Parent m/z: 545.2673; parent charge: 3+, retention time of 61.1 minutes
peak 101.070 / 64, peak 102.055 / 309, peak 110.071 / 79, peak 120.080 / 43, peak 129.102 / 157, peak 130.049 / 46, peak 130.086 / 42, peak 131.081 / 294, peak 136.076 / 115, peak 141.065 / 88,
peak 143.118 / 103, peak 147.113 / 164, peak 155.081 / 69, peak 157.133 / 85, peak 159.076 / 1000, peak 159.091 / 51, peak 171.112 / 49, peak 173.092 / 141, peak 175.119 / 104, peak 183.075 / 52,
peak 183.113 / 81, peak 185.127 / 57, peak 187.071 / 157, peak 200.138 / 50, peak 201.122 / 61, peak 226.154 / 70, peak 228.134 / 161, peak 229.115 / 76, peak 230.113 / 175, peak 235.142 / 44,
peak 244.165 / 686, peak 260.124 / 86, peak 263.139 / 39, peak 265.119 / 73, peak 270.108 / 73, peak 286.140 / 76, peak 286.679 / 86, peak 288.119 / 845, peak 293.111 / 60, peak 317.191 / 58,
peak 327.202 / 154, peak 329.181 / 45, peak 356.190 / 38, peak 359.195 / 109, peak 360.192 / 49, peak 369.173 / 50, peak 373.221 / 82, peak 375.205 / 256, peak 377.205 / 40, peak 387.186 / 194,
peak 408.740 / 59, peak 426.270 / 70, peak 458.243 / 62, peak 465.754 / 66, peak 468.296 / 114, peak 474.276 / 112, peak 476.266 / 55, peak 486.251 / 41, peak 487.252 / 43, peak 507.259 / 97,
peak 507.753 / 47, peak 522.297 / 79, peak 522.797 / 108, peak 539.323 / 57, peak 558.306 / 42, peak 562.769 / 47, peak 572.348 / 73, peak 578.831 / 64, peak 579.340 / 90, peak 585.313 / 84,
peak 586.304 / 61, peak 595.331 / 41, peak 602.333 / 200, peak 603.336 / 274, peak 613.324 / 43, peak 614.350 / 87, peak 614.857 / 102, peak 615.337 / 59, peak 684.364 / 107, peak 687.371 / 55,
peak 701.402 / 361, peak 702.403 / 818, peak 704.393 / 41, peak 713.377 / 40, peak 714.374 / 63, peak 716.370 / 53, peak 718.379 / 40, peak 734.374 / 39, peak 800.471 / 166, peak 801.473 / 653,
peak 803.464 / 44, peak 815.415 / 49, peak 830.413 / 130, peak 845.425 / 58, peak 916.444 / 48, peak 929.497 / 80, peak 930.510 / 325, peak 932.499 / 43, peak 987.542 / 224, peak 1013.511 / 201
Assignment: TGAVYEPTMAHLSEK
Est. probability: 99%
Modified residues: none; Monoisotopic mass: 1632.7818 Da; Precursor mass error: -1.0 ppm; Intensity explained: 27%; Bond coverage: 10 of 14; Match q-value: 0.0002; Stretches of unproven order: T1-G2, Y5-E6, L12-E14
Explained peaks:
147.113,y(1)
476.266,y(4)
613.324,y(5)
684.364,y(6)
815.415,y(7)
916.444,y(8)
1013.511,y(9)
507.259,y(9)(2+)
159.076,b(2)
230.113,b(3)
329.181,b(4)
129.102,y(1)-18
130.086,y(1)-17
173.092,y(3)-18(2+)
595.331,y(5)-18
562.769,y(10)-18(2+)
141.065,b(2)-18
131.081,a(2)
228.134,int GAV
102.055,immonium E
110.071,immonium H
136.076,immonium Y
Further peaks fit a co-eluting peptide: TGEVVQVMPK, charge 2, m/z 544.29; its peaks: y(2) 244.165, b(3) 288.119, y(3) 375.205, b(4) 387.186, y(4) 474.276, y(5) 602.333, y(6) 701.402, b(7) 713.377, y(7) 800.471

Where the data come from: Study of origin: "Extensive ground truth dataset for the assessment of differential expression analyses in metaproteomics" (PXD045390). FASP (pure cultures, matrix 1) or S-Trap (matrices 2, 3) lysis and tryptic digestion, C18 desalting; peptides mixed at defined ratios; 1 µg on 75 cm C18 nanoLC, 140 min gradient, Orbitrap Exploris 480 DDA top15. Protein digestion was performed with trypsin. Spectra were acquired by HCD fragmentation; the instrument was Orbitrap Exploris 480.